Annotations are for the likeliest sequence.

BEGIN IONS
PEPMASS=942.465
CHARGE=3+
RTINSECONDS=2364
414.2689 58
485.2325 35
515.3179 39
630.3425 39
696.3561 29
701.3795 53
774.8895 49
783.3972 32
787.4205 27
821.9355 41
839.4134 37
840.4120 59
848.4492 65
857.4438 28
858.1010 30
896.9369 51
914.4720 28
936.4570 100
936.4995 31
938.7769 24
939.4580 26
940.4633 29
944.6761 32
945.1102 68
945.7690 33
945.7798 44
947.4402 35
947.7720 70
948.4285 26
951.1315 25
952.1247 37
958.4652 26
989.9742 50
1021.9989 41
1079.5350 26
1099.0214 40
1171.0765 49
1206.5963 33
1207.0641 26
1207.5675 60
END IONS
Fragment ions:
| m/z | ion |
|---|---|
| 936.4570 | prec-H2O+++ |
| 848.4492 | y8 |
| 840.4120 | b10 |
| 414.2689 | y4 |
| 701.3795 | y7 |
| 774.8895 | b17++ |
| 1171.0765 | y22++ |
| 1021.9989 | y19++ |
| 515.3179 | y5 |
| 630.3425 | y6 |
| 839.4134 | b18++ |
| 485.2325 | b6 |
| 1206.5963 | y23++ |
| 783.3972 | b9 |
Call: GPTASAGQLGATHSQALENWFAN(+0.98)TPGLK
Confidence: highly likely
Modified residues: deamidation on N23
Calculated mass: 2824.3780 Da
Protein: Pyruvate dehydrogenase E1 component beta subunit (pdhB, A0A1G5AXS6)
Position in protein: 117-144
Observed mass: 2824.373 Da
Residues whose order the peaks leave open: G1-S5, G7-L9, A11-L17, N19-W20, P25-K28

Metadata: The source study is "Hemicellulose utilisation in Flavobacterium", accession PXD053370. The sample originates from Flavobacterium sp. F52. The sample: material: whole cells; medium: minimal A medium with glucose. Enzyme used for proteolysis: trypsin. Acquired on Orbitrap Fusion.